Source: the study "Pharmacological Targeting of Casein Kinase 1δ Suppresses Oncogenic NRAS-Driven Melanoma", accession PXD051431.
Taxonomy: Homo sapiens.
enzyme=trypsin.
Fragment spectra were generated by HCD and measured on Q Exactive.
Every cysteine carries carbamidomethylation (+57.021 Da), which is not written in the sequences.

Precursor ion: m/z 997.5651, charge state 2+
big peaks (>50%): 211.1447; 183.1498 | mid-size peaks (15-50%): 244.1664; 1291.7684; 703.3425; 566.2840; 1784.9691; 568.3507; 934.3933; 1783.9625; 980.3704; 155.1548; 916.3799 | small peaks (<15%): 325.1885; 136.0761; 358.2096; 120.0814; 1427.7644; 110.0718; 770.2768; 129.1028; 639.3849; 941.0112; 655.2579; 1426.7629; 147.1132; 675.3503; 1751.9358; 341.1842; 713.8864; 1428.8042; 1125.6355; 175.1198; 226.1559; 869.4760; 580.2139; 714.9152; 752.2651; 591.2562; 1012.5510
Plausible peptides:
1. (+26)-VAPEEHPILLTEAPLNPK (30%)
Interpreted peaks: imm(H) (110.0718), y1-H2O (129.1028), y1 (147.1132), y2-H2O (226.1559), y2 (244.1664), PLN internal (325.1885), y3-NH3 (341.1842), y3 (358.2096), y5 (568.3507), y6 (639.3849), PEEHPI internal (703.3425), b13(2+) (713.8864), y8 (869.4760), b9 (1012.5510), b10 (1125.6355), b13 (1426.7629), b13+i (1427.7644)